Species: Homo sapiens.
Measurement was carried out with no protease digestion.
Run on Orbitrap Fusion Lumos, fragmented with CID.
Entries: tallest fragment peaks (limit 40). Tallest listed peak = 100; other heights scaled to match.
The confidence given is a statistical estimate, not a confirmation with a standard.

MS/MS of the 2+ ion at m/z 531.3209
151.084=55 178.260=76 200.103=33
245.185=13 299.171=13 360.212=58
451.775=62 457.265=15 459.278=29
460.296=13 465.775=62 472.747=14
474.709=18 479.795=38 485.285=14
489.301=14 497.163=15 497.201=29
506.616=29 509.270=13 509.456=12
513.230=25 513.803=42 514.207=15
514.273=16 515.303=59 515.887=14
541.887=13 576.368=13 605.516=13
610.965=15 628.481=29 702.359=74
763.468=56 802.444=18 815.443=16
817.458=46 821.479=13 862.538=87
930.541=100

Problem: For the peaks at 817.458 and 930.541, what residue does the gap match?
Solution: Measured gap 113.083 versus residue mass 113.084: a match to leucine or isoleucine (L/I).

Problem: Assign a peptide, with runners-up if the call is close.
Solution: AQVNLKYLL
Confidence: very strong

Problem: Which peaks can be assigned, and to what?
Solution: 245.185 y(2), 763.468 y(6), 862.538 y(7), 200.103 b(2), 299.171 b(3), 817.458 b(7), 930.541 b(8), 465.775 b(8)++, 509.270 b(5)-NH3, 457.265 b(8)-NH3++

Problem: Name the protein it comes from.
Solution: Poly [ADP-ribose] polymerase 1 (PARP1, P09874), residues 995 to 1003.

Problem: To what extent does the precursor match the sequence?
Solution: Calculated m/z 531.3213 implies an error of -0.8 ppm.